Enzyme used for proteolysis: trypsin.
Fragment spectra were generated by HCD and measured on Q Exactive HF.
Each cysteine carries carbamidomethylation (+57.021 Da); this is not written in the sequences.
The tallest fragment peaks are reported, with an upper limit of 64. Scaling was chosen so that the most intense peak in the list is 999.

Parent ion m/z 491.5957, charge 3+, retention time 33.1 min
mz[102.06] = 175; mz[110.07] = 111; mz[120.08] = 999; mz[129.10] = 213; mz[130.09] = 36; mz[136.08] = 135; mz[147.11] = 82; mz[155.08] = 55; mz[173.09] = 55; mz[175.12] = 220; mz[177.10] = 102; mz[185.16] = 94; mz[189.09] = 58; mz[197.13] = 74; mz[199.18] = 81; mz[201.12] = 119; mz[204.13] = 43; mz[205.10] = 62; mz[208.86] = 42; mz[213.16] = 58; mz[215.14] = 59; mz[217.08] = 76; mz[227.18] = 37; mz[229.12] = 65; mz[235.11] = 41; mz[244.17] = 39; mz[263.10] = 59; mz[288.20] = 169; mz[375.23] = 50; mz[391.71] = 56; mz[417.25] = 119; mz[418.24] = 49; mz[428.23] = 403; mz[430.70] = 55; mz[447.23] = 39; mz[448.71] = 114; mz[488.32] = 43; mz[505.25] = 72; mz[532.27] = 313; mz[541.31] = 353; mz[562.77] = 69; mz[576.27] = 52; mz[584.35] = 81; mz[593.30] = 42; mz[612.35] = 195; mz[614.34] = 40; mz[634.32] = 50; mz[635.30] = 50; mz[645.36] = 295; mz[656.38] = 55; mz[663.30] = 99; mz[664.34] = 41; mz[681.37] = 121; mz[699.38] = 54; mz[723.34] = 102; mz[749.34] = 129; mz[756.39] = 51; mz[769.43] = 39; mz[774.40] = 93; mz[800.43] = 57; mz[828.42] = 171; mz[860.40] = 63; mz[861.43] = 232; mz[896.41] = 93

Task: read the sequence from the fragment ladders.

The precursor, m/z 491.5957 with charge state 3+, has neutral mass 1471.765 Da.

We read the y series from the C-terminus, starting from water plus a proton (19.018):
y1 175.12: +156.10 = R
y2 288.20: +113.08 = L/I
y3 417.25: +129.05 = E
y4 532.27: +115.02 = D
y5 645.36: +113.09 = L/I
y6 774.40: +129.04 = E
y7 861.43: +87.03 = S
Step from the last y ion to MH+: 611.34 = a gap of unknown composition

b ions, from the N-terminus, starting at a proton (1.007):
b(n) 428.23: +427.22 = a gap of unknown composition
b(n) 541.31: +113.08 = L/I
b(n) 612.35: +71.04 = A
b(n) 699.38: +87.03 = S
b(n) 828.42: +129.04 = E

The steps fix [427.22 Da]LASELDELR, where a mass stands for residues that they leave open. Each L may be isoleucine.

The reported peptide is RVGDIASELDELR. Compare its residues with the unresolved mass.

Gap 427.22 -> RVGD (427.218)
Total: 1471.763 Da calculated, 1471.765 Da from the precursor.

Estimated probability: 99%
Ion assignments:
ion	m/z
imm. E	102.06
b2-NH3++	120.08
y1	175.12
int SE-CO	189.09
int DI-CO	201.12
int SE	217.08
int DI	229.12
y2	288.20
y3	417.25
b4	428.23
y4	532.27
b5	541.31
a6	584.35
b6	612.35
y5	645.36
b7-H2O	681.37
b7	699.38
y6-H2O	756.39
y6	774.40
a8	800.43
b8	828.42
y7	861.43